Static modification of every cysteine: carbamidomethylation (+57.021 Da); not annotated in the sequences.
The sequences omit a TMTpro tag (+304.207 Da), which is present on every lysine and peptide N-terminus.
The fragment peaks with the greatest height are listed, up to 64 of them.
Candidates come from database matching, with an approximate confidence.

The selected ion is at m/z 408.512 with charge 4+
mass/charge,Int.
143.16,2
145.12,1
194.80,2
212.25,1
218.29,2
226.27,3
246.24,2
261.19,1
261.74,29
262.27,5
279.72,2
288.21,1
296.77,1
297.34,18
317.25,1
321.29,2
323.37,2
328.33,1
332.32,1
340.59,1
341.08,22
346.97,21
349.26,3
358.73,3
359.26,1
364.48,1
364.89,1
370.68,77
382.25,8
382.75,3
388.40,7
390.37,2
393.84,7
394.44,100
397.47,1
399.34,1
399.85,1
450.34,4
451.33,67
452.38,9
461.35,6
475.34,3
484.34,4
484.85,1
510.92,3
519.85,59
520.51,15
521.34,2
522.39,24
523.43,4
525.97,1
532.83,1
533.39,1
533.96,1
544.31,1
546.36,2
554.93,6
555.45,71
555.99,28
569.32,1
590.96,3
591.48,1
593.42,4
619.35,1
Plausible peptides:
* SVKDAAK [high, 85%]
* none of these [very low, 15%]
Modifications: only the fixed ones
Molecular formula: C54[13C]21H130N12[15N]6O20
Monoisotopic mass: 1630.0235 Da
Intensity explained: 44%
Bond coverage: 3 of 6
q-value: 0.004
Protein match: Charged multivesicular body protein 3 (CHMP3, Q9Y3E7)
Location: 47-53
Precursor neutral mass: 1630.019 Da
Fragment annotation:
y1+ 451.33
y1++ 226.27
y2+ 522.39
y2++ 261.74
y3+ 593.42
y3++ 297.34
b4++ 519.85
b5++ 555.45
b6++ 590.96
y1+ isotope 452.38
y2+ isotope 523.43

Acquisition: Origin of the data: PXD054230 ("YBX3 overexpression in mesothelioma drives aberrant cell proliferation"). The sample comes from Homo sapiens. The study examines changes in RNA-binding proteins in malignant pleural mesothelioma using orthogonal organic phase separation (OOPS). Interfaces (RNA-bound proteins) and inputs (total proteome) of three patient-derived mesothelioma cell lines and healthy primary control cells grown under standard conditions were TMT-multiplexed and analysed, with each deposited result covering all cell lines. The sample: material: cultured cells; extract: OOPS interface (RNA-bound proteins); mixed conditions: mesothelioma patient-derived cell lines 7T, 8T, 13T and healthy primary control cells. Cleavage enzyme: trypsin. Mass spectrometer Orbitrap Fusion Lumos, fragmentation CID. Expect fragment mass errors of up to 0.5 m/z.